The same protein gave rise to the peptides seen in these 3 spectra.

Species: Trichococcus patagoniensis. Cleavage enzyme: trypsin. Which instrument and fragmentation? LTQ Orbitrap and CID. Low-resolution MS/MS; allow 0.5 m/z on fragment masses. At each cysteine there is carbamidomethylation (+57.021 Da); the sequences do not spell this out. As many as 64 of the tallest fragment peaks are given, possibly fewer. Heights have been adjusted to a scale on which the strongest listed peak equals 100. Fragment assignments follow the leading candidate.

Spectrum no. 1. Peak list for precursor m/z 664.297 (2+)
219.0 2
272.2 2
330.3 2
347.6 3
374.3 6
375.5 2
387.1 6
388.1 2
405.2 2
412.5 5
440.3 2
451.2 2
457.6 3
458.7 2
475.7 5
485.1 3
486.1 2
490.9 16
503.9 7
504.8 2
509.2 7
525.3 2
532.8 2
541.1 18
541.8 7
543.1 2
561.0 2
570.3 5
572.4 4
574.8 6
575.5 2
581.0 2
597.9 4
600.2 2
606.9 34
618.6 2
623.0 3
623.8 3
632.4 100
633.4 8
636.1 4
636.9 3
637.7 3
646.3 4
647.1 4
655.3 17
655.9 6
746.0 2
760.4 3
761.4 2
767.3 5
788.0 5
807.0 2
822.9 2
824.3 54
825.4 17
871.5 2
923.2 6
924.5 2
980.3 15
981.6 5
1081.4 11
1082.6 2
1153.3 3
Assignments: 824.3 y7 | 606.9 y11^2+ | 541.1 y10^2+ | 655.3 precursor-H2O^2+ | 825.4 y7 iso1 | 490.9 y9^2+ | 980.3 y9 | 1081.4 y10 | 923.2 y8 | 387.1 b4-H2O | 374.3 y3 | 767.3 y6 | 636.1 y5 | 1153.3 b11 | 219.0 a2 | 1082.6 y10 iso1 | 405.2 b4 | 561.0 b6 | 388.1 b4-H2O iso1 | 375.5 y3 iso1
Sequence: DMTGVGMM(ox)DAKR [probable, 90%]; or DMTGVGM(ox)MDAKR [unlikely, 5%]
These differ only in where the modification sits.

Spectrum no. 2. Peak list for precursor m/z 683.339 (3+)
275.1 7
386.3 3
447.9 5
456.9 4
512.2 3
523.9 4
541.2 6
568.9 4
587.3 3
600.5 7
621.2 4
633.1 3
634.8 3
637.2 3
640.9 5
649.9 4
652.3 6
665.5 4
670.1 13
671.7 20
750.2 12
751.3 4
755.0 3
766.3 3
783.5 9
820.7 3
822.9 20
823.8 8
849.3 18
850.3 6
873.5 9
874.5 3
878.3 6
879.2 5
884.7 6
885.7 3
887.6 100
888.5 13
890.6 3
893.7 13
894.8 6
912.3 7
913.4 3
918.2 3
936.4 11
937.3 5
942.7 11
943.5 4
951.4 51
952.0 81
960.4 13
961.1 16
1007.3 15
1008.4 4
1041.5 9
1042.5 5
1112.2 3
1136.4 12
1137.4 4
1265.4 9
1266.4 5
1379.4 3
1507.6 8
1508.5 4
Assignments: 887.6 b15^2+ | 951.4 b16^2+ | 822.9 b14^2+ | 849.3 b7 | 1007.3 b9 | 670.1 y5 | 893.7 y15^2+ | 750.2 b6 | 1136.4 b10 | 942.7 y16^2+ or b16-H2O^2+ | 936.4 b8 | 783.5 y6 | 1265.4 b11 | 1041.5 y8 | 1507.6 b13 | 912.3 y7 | 275.1 y2 | 600.5 y10^2+ | 850.3 b7 iso1 | 541.2 y4 | 652.3 y5-H2O | 1266.4 b11 iso1 | 937.3 b8 iso1 | 1042.5 y8 iso1 | 1137.4 b10 iso1 | 751.3 b6 iso1 | 1008.4 b9 iso1 | 568.9 b10^2+ | 1508.5 b13 iso1 | 649.9 y11^2+ | 621.2 b5 | 456.9 y7^2+ | 913.4 y7 iso1 | 766.3 y6-NH3
Sequence: YVSRDEVSAEELEHEKK [confident, 99%]

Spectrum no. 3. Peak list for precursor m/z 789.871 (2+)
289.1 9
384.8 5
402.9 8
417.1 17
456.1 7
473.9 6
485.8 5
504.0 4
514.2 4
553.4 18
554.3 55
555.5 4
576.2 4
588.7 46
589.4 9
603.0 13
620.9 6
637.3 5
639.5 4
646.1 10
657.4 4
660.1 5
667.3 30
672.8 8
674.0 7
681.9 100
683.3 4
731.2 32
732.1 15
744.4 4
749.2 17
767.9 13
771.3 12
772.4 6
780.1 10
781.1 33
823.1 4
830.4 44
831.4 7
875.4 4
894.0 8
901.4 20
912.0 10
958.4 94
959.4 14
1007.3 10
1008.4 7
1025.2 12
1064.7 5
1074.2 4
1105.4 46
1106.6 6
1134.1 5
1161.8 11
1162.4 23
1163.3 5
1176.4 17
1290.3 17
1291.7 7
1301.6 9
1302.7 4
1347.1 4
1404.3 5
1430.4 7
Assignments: 681.9 y13^2+ | 958.4 y9 | 554.3 y5 | 588.7 y11^2+ | 1105.4 y10 | 830.4 y7 | 781.1 precursor-H2O^2+ | 731.2 b8-H2O | 667.3 y6 | 1162.4 b11 | 901.4 y8 | 553.4 y10^2+ | 1176.4 y11 | 417.1 y4 | 1290.3 b12 | 749.2 b8 | 732.1 b8-H2O iso1 | 959.4 y9 iso1 | 603.0 b6-H2O | 1025.2 b10 | 1007.3 b10-H2O | 646.1 y12^2+ or b12^2+ | 289.1 y3 | 402.9 b4 | 831.4 y7 iso1 | 1008.4 b10-H2O iso1 | 456.1 b5-H2O | 473.9 b5 | 660.1 b7-H2O | 1163.3 b11 iso1 | 555.5 y5 iso1
Sequence: TDADAFGAYLHQGGR [confident, 99%]

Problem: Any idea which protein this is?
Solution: Elongation factor Ts (tsf, A0A2T5IK99).

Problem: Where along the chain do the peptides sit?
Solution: DMTGVGMMDAKR (14-25), TDADAFGAYLHQGGR (147-161), YVSRDEVSAEELEHEKK (191-207).

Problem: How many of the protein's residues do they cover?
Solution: 44 of 293 amino acid residues (15%).